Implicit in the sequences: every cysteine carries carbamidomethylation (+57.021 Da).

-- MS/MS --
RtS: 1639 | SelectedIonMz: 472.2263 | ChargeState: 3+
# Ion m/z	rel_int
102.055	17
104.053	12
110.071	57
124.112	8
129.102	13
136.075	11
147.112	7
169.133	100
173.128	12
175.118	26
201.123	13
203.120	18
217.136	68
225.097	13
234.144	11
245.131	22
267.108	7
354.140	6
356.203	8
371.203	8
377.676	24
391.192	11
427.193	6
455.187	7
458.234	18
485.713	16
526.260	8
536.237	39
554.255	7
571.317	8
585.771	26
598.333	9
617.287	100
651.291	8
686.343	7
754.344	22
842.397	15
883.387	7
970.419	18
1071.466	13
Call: LMVTSEHPESER (99%)
Modifications: none; Formula: C58H95N17O22S; Monoisotopic mass: 1413.6558 Da; Mass error: +0.9 ppm; Share of listed intensity explained: 66%; Backbone bonds with an ion: 9 of 11; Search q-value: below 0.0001; Measured neutral mass: 1413.657 Da; Order not fixed by the main ion series: P8-E9, S10-E11
Peak labels: 102.06: E immonium | 104.05: M immonium | 110.07: H immonium | 173.13: int. VT-CO | 175.12: y1 | 201.12: int. VT | 217.14: a2 | 245.13: b2 | 267.11: int. EH | 354.14: int. SEH | 377.68: y6²⁺ | 391.19: y3 | 455.19: int. TSEH | 485.71: y8²⁺ | 536.24: y9²⁺ | 585.77: y10²⁺ | 617.29: y5 | 651.29: y11²⁺ | 754.34: y6 | 883.39: y7 | 970.42: y8 | 1071.47: y9
Apparently also in the isolation window: AQRLEEDLSHSK, charge 3, m/z 471.58; its peaks: 147.11: y1 | 234.14: y2 | 356.20: b3 | 371.20: y3 | 458.23: y4 | 571.32: y5 | 598.33: b5 | 686.34: y6 | 842.40: b7

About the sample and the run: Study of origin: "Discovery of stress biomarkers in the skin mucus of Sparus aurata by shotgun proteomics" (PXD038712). The sample was taken from Sparus aurata. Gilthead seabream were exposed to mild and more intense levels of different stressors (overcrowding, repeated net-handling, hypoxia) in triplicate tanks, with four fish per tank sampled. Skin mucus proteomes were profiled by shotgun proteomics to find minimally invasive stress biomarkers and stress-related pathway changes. The sample: material: skin mucus; treatment: hypoxia. Protease: trypsin. Recorded on Q Exactive.